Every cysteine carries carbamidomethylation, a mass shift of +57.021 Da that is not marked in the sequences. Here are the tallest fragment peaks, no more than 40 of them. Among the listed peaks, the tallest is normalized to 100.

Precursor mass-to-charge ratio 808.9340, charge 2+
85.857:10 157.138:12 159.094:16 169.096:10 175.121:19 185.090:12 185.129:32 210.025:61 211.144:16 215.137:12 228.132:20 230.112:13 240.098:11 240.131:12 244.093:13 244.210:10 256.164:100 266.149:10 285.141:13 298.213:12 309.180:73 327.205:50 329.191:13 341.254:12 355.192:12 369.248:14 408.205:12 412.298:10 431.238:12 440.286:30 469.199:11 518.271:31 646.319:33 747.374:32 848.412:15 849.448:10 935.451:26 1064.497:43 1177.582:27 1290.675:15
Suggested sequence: AALALLESTTQSQQR
Estimated probability: 99%
Alternatives: nothing close
Monoisotopic mass: 1615.8529 Da | Error: +0.3 ppm | Cleavages seen: 11 of 14 | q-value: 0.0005 | Source protein: BZIP domain-containing protein (CHLRE_16g680588v5, A0A2K3CU17) | Position in protein: 328-342 | Measured neutral mass: 1615.853 Da | Order not shown by the fragments: A1-L3
Fragment annotation:
85.857 10 ?
157.138 12 ?
159.094 16 ?
169.096 10 ?
175.121 19 y1
185.090 12 ?
185.129 32 int. AL
210.025 61 ?
211.144 16 ?
215.137 12 ?
228.132 20 ?
230.112 13 int. TQ
240.098 11 ?
240.131 12 ?
244.093 13 ?
244.210 10 ?
256.164 100 b3
266.149 10 ?
285.141 13 ?
298.213 12 int. LAL
309.180 73 ?
327.205 50 b4
329.191 13 ?
341.254 12 ?
355.192 12 ?
369.248 14 int. ALAL
408.205 12 ?
412.298 10 ?
431.238 12 y3
440.286 30 b5
469.199 11 ?
518.271 31 y4
646.319 33 y5
747.374 32 y6
848.412 15 y7
849.448 10 ?
935.451 26 y8
1064.497 43 y9
1177.582 27 y10
1290.675 15 y11

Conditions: organism=Chlamydomonas reinhardtii. Sample details: strain: CC-503 cw92 mt+; material: cells; extract: nuclear proteins; medium: TAP medium; time: 24 h. The enzyme used for digestion was trypsin. Measured on maXis.